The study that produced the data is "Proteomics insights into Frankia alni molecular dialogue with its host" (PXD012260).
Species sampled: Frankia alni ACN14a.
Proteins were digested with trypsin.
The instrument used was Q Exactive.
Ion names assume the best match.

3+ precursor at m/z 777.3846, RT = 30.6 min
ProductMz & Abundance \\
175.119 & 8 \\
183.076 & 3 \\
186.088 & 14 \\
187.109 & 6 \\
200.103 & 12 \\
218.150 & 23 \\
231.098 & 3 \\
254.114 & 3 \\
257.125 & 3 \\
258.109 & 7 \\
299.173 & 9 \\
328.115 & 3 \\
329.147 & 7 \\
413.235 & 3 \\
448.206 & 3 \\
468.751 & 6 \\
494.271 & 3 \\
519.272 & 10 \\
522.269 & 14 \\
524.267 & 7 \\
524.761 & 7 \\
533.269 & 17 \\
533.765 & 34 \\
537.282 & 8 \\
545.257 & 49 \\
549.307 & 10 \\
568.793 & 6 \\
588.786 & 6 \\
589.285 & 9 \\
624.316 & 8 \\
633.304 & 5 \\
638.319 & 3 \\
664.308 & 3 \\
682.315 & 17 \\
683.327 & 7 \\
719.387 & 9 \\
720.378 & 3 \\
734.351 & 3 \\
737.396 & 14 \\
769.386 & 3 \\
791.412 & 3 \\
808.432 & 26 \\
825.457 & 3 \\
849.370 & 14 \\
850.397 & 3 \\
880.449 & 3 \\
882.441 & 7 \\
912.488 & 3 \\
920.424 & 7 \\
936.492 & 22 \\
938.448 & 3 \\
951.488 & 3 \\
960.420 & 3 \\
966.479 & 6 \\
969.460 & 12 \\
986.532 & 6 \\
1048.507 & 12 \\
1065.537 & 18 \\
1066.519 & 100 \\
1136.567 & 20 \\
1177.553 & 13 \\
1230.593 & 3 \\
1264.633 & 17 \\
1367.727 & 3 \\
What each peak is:
  186.088 b2
  200.103 internal AQ
  218.150 y2
  258.109 internal QE
  299.173 b3
  328.115 internal PDD
  329.147 internal AQE
  448.206 y4
  468.751 b9^2+
  519.272 b5-H2O
  522.269 internal PSSIH
  524.267 b10-H2O^2+
  524.761 b10-NH3^2+
  533.269 b10^2+
  533.765 y10^2+
  537.282 b5
  545.257 y5
  568.793 b11^2+
  588.786 y11-H2O^2+
  589.285 y11-NH3^2+
  624.316 b6
  633.304 y12^2+
  664.308 y6-H2O
  682.315 y6
  719.387 b7-H2O
  720.378 b7-NH3
  737.396 b7
  791.412 b8-NH3
  808.432 b8
  882.441 y8
  936.492 b9
  969.460 y9
  1048.507 b10-NH3
  1065.537 b10
  1066.519 y10
  1136.567 b11
  1177.553 y11-NH3
  1264.633 b12
Leading candidate: NALTHSLAQEAQPSSIHPDDAK (almost certain)
Molecular formula: C98H156N30O36
Explained intensity: 83%
Species: Frankia alni
Observed mass: 2329.132 Da
Residues whose order the peaks leave open: N1-A2, T4-H5, S15-I16, A21-K22